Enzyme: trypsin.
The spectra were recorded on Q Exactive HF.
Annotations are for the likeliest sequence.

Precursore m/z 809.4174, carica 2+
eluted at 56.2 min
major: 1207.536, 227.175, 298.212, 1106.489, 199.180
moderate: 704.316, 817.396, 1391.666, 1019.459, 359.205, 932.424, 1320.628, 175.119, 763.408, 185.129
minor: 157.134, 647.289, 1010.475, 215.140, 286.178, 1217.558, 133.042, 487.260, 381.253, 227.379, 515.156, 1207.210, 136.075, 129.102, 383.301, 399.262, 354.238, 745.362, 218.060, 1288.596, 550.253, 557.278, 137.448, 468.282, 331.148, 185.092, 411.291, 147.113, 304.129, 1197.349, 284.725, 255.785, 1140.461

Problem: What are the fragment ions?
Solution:
175.119  y1 +R
359.205  y3 +PS
487.260  y4 +Q
647.289  y5 +C(cam)
704.316  y6 +G
817.396  y7 +L
932.424  y8 +D
1019.459  y9 +S
1106.489  y10 +S
1207.536  y11 +T
1320.628  y12 +L
1391.666  y13 +A
227.175  b2 +LL
298.212  b3 +A
411.291  b4 +L
199.180  a2
383.301  a4
157.134  internal LA-CO
185.092  internal PS
185.129  internal LA
215.140  internal LT
218.060  internal GC(cam)
286.178  internal ALT
399.262  internal LALT
133.042  imm. C(cam)

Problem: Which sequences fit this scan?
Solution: LLALTSSDLGC(cam)QPSR
Probability correct: 0.99

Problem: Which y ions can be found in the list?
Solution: y1, y3, y4, y5, y6, y7, y8, y9, y10, y11, y12 and y13.